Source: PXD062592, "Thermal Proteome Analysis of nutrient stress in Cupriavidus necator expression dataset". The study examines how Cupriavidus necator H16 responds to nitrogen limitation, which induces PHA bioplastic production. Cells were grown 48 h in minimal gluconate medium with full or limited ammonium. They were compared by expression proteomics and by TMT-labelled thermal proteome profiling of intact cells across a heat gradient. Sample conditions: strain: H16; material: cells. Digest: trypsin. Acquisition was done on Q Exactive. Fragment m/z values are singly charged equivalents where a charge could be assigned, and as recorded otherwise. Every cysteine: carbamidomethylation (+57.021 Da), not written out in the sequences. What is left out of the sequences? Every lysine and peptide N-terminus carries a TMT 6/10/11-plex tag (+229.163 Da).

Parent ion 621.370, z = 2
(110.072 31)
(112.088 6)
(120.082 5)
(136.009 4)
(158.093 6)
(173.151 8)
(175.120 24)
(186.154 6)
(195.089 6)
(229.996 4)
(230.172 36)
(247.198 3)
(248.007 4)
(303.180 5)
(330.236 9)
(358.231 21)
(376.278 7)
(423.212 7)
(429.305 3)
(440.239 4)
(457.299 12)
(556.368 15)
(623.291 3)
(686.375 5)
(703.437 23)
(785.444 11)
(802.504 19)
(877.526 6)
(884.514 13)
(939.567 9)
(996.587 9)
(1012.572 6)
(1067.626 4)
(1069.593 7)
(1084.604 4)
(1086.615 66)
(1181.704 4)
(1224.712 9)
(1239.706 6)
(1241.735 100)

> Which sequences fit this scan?
QVVFVHGAR 99%

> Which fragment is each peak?
110.072 is Imm-H | 112.088 is Imm-R-NH3 | 120.082 is Imm-F | 158.093 is y1-NH3 | 175.120 is y1 | 195.089 is internal HG | 230.172 is cleaved tag | 303.180 is y3 | 330.236 is a1 | 358.231 is b1 | 423.212 is y4-NH3 | 429.305 is a2 | 440.239 is y4 | 457.299 is b2 | 556.368 is b3 | 686.375 is y6 | 703.437 is b4 | 785.444 is y7 | 802.504 is b5 | 884.514 is y8 | 939.567 is b6 | 996.587 is b7 | 1067.626 is b8 | 1241.735 is parent

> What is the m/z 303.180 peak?
That's y3 at m/z 303.180, in other words the last 3 residues (GAR), charge 1+.

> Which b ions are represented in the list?
b1, b2, b3, b4, b5, b6, b7 and b8.

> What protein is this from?
Flavohemoprotein (hmp, P39662), residues 295 to 303.